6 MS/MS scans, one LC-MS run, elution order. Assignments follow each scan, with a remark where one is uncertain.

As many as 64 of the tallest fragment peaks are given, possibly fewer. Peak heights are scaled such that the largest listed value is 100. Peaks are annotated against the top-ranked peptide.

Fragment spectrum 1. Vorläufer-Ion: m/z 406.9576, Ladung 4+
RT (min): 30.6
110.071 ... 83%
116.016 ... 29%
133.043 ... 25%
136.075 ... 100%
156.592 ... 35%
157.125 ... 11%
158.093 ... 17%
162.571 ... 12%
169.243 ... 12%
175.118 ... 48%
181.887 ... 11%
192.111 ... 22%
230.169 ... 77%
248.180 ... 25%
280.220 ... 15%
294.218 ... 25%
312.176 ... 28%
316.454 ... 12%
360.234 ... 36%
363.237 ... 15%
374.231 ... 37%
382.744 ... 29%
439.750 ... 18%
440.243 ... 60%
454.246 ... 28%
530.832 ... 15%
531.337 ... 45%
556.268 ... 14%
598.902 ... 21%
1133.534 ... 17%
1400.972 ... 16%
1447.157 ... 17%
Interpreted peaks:
175.118	y1
312.176	y2
156.592	y2++
192.111	y3++
294.218	b1++
374.231	b2++
454.246	b3++
158.093	y1-NH3
110.071	imm. H
133.043	imm. C(cam)
136.075	imm. Y
230.169	cleaved tag
Hits:
* (tmt)-K(tmt)C(cam)C(cam)YDGAHR, firm
Bond coverage: 6 of 8

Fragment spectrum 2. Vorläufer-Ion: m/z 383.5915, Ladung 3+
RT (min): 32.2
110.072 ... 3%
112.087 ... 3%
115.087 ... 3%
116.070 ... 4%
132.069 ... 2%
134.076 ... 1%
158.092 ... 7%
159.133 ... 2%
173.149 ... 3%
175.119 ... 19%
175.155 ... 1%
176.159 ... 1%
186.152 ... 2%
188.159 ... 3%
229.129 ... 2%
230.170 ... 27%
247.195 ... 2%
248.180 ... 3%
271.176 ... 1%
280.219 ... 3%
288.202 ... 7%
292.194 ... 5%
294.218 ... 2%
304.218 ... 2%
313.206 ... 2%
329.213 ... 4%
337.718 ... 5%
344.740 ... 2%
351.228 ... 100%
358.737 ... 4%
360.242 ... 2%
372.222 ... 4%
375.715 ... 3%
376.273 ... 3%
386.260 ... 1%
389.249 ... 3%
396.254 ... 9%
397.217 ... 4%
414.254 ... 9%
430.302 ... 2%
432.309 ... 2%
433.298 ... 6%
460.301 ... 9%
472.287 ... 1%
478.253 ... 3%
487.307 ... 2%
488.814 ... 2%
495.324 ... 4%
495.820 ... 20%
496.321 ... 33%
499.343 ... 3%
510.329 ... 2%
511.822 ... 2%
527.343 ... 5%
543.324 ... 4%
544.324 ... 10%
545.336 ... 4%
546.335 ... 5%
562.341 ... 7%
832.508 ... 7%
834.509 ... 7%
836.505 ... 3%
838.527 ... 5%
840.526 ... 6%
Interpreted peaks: no assignments
Hits: no confident match

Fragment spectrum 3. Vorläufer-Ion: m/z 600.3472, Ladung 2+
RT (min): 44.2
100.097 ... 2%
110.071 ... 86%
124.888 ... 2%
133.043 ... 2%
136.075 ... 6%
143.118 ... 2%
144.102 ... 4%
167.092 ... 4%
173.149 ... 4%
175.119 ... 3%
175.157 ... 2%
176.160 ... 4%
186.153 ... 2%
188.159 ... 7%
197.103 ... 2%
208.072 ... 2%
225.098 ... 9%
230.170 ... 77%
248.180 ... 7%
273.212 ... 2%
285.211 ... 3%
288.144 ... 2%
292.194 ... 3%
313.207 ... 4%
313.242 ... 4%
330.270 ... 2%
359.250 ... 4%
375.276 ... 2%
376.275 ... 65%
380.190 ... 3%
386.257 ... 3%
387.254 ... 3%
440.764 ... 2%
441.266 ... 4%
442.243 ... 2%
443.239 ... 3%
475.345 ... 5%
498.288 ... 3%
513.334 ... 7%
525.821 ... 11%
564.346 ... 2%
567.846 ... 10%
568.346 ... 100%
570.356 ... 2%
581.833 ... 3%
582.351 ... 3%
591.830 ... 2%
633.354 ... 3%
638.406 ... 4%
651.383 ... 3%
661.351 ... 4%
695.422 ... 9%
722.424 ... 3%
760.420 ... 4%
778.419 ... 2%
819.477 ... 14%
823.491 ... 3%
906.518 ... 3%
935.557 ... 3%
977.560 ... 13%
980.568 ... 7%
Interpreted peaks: no assignments
Hits: unknown

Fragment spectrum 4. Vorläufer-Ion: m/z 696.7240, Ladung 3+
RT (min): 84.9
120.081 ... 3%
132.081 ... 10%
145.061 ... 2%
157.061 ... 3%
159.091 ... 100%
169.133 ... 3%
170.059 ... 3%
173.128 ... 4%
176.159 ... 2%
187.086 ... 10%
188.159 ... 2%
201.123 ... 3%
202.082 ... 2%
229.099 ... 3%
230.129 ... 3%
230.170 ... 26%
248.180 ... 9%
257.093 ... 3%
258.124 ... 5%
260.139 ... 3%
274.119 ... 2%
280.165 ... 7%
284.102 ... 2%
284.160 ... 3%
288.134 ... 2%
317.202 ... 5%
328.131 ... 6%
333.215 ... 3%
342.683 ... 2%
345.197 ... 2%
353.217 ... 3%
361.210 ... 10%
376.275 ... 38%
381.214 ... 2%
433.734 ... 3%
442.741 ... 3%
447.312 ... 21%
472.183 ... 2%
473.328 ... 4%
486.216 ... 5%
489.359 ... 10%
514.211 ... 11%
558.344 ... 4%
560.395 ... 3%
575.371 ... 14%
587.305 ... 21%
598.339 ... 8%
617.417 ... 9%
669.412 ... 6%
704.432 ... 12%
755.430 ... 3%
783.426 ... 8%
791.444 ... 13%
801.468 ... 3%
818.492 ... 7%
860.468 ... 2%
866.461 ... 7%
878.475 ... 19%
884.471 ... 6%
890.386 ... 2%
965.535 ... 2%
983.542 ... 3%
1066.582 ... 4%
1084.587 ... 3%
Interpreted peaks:
376.275	y1
489.359	y2
560.395	y3
617.417	y4
818.492	y6
361.210	b1
587.305	b3
783.426	b5
884.471	b6
983.542	b7
1084.587	b8
801.468	y6-NH3
866.461	b6-H2O
965.535	b7-H2O
1066.582	b8-H2O
333.215	a1
755.430	a5
145.061	SG internal
173.128	VT-CO internal
201.123	VT internal
202.082	NS internal
260.139	TW-CO internal
288.134	TW internal
159.091	imm. W
230.170	cleaved tag
Hits:
* (tmt)-MPEPVTVTWNSGALK(tmt), firm
Bond coverage: 11 of 14

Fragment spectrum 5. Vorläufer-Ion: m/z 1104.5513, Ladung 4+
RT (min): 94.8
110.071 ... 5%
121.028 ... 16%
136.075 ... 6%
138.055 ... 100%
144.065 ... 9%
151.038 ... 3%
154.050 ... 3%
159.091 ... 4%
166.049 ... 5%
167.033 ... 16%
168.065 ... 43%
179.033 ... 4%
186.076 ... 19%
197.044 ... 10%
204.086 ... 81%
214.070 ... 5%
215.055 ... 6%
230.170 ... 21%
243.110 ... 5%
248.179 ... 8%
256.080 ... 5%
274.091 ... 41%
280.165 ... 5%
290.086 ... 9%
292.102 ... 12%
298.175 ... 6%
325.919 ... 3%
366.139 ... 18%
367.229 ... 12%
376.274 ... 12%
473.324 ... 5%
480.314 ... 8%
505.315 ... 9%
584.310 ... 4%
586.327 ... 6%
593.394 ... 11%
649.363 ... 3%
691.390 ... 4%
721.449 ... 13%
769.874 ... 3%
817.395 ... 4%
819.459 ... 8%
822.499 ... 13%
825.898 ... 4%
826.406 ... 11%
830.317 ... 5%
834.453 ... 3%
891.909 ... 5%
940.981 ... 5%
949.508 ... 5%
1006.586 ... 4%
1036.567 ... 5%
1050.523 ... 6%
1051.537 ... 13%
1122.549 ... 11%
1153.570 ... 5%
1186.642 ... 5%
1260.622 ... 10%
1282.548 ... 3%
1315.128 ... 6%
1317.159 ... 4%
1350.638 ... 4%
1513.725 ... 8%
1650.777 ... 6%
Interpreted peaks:
376.274	y1
505.315	y2
691.390	y3
819.459	y4
1122.549	y7
1513.725	y10
1650.777	y11
825.898	y11++
1260.622	y20++
1317.159	y21++
367.229	b1
480.314	b2
593.394	b3
721.449	b4
822.499	b5
1006.586	b7
826.406	b13++
891.909	b14++
817.395	b13-H2O++
280.165	PTV-H2O internal
298.175	PTV internal
110.071	imm. H
136.075	imm. Y
159.091	imm. W
230.170	cleaved tag
Hits:
* (tmt)-HLIQTPSGC(cam)GEQNMIGMTPTVIAVHYLDSTDQWEK(tmt), good
Bond coverage: 16 of 34

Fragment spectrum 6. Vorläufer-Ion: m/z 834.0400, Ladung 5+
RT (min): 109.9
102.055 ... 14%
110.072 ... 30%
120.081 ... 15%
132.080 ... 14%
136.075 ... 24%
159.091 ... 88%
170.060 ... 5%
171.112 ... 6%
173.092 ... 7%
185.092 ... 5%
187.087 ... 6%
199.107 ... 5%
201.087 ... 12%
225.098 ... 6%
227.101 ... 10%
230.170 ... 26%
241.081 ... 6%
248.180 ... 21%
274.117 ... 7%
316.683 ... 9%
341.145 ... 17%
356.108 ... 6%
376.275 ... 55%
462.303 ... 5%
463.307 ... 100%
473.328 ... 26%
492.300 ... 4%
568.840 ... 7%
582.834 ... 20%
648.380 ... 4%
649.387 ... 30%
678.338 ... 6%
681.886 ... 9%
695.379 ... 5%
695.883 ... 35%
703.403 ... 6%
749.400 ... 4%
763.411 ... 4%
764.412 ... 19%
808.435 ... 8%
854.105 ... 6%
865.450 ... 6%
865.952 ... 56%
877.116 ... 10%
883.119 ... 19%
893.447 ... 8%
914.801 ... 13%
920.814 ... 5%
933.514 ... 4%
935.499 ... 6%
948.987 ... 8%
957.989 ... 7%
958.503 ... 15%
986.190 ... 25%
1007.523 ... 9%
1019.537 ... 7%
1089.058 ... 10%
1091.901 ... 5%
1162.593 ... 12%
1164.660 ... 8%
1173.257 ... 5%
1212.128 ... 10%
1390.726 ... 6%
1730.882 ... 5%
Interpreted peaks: no assignments
Hits: unidentified

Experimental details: Organism: Bos taurus. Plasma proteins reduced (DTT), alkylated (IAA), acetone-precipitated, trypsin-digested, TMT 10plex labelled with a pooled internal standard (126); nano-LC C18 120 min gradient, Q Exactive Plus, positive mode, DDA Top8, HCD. Sample details: strain: Holstein; material: blood plasma. The protein sample was treated with trypsin for digestion. Mass spectrometer: Q Exactive Plus.